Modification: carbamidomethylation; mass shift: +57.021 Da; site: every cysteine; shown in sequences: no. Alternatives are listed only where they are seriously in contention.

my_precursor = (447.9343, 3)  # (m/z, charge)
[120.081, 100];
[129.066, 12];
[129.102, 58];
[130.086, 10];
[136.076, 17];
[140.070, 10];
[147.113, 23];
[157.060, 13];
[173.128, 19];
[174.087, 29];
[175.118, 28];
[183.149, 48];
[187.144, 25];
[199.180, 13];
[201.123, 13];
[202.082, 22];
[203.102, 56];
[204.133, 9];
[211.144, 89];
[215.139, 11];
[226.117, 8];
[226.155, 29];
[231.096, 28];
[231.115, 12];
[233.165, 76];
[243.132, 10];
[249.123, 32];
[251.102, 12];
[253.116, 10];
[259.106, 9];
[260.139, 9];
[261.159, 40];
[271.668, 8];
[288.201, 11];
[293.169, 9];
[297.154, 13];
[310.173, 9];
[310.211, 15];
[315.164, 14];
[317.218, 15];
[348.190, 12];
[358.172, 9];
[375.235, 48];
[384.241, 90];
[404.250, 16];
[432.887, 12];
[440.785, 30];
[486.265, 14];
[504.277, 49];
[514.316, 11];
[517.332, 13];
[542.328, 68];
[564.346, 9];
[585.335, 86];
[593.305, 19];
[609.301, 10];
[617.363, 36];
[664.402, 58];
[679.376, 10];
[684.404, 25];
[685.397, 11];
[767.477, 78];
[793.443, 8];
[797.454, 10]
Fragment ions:
- F immonium, 120.081
- y1-H2O+, 129.102
- y1-NH3+, 130.086
- y1+, 147.113
- a2+, 174.087
- b2+, 202.082
- y2+, 204.133
- y5++, 271.668
- b3-H2O+, 297.154
- b3+, 315.164
- y3+, 317.218
- int SLF, 348.190
- y7++, 384.241
- y8++, 440.785
- y9++, 514.316
- y5+, 542.328
- int PKPQI, 564.346
- y7+, 767.477
Possible identities:
  NSLFIPKPQIGK (prob. 99%)
Modifications: none
Elemental formula: C63H104N16O16
Mass error: -0.4 ppm
Intensity explained: 35%
Bonds covered: 8 of 11
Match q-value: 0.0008
Protein's organism: Psylliodes chrysocephalus
Residues the ladder does not order: N1-S2, P6-K7, P8-Q9

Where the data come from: The specimen is from Psylliodes chrysocephalus. Conditions of this sample: material: whole body, adult females (pool of 4). Proteolysis was carried out with trypsin. Tandem mass spectra were obtained on Q Exactive by means of HCD fragmentation.